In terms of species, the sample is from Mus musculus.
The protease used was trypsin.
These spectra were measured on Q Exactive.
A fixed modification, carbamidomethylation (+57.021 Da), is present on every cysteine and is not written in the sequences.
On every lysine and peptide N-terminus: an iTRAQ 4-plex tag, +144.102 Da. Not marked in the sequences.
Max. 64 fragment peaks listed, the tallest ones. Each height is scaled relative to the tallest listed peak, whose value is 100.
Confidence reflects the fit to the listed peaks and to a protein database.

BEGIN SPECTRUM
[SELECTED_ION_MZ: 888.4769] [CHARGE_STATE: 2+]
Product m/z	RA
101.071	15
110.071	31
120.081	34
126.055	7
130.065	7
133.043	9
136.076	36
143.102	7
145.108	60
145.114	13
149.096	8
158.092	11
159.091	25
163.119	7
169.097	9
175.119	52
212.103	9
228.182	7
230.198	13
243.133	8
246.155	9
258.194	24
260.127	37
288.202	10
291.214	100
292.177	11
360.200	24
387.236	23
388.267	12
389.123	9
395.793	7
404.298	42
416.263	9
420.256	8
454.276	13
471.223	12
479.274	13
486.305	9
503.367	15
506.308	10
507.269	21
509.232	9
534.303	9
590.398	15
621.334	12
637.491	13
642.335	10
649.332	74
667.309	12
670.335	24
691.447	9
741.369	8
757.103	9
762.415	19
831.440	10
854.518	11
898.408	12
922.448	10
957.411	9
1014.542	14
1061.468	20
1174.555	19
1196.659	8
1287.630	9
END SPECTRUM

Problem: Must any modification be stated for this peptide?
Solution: Negative.

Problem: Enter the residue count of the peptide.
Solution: 12 residues.

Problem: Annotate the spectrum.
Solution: {"291.214": "y1", "404.298": "y2", "503.367": "y3", "590.398": "y4", "691.447": "y5", "854.518": "y6", "1014.542": "y7", "258.194": "b1", "387.236": "b2", "534.303": "b3", "649.332": "b4", "762.415": "b5", "922.448": "b6", "230.198": "a1", "506.308": "a3", "621.334": "a4", "120.081": "imm. F", "133.043": "imm. C(cam)", "136.076": "imm. Y", "145.108": "whole tag"}

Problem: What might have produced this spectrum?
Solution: IEFDICYTSVLK
Probability correct: 0.99
Close rivals: none found

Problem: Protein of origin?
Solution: Phosphoglycerate mutase 2 (Pgam2, O70250), residues 50 to 61.

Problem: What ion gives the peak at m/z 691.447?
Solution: m/z 691.447: y5, the last 5 residues (TSVLK), charge 1+.

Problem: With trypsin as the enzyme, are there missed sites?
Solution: There are none.

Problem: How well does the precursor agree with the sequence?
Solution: theoretical_mz=888.4782; error=-1.5 ppm.